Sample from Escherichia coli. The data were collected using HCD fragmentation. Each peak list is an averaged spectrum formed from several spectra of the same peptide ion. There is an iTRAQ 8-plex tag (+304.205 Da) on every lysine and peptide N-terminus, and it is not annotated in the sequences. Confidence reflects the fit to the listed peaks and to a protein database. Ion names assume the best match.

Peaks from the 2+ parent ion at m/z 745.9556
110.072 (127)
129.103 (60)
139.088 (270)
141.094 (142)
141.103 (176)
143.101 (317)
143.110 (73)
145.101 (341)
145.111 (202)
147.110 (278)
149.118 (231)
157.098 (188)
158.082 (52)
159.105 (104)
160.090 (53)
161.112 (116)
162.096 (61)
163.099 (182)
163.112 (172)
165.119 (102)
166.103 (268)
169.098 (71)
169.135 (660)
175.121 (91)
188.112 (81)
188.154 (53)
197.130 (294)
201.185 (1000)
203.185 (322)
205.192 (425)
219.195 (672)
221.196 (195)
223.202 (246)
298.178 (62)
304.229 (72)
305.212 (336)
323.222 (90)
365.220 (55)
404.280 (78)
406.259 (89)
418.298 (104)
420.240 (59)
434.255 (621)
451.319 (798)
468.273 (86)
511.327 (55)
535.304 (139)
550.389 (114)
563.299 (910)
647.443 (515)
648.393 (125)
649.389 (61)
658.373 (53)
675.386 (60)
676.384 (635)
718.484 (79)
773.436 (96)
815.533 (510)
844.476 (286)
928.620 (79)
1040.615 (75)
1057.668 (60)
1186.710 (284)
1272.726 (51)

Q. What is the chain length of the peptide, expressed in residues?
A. The peptide is 8 residues long.

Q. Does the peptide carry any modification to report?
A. No modification to report.

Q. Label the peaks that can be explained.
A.
- 451.319: y1 +K
- 550.389: y2 +V
- 647.443: y3 +P
- 718.484: y4 +A
- 815.533: y5 +P
- 928.620: y6 +L
- 1057.668: y7 +E
- 434.255: b1 +E
- 563.299: b2 +E
- 676.384: b3 +L
- 773.436: b4 +P
- 844.476: b5 +A
- 1040.615: b7 +PV
- 658.373: b3-18
- 406.259: a1
- 535.304: a2
- 648.393: a3
- 365.220: PAPV internal
- 305.212: intact tag
- 649.389: a3 isotope

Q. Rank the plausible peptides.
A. EELPAPVK
Chance of being right: 99%

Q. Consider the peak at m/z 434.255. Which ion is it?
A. That peak, m/z 434.255, is b1: the first residue (E), charge 1+.

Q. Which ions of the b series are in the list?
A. b1, b2, b3, b4, b5 and b7.